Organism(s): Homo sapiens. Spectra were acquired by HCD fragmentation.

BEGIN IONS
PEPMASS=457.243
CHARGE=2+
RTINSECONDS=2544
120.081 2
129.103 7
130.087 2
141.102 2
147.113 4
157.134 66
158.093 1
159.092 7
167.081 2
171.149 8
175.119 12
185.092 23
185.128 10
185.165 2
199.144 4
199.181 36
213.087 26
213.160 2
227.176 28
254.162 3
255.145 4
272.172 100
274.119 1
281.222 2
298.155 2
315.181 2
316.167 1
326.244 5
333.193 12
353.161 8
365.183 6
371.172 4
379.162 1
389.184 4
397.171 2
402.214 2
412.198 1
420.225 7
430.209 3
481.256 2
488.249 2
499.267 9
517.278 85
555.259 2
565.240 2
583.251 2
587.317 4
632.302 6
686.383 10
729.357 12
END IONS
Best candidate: AIPDPSWK [99%]
Chemical formula: C43H64N10O12 | Calculated monoisotopic mass: 912.4705 Da | Intensity explained: 56% | From protein: D-amino-acid oxidase (DAO, P14920) | Residues whose order the peaks leave open: A1-I2
Annotation: {"517.278": "y4", "157.134": "a2", "213.087": "int. PD", "185.092": "int. PS", "333.193": "y2", "729.357": "y6", "185.128": "b2", "499.267": "y4-H2O", "353.161": "int. PSW-H2O", "159.092": "Imm-W", "129.103": "y1-H2O", "420.225": "y3", "632.302": "y5", "365.183": "y6²⁺", "147.113": "y1", "371.172": "int. PSW", "167.081": "int. PS-H2O", "130.087": "y1-NH3", "315.181": "y2-H2O", "402.214": "y3-H2O", "583.251": "int. PDPSW", "397.171": "int. PDPS", "316.167": "y2-NH3", "274.119": "int. SW"}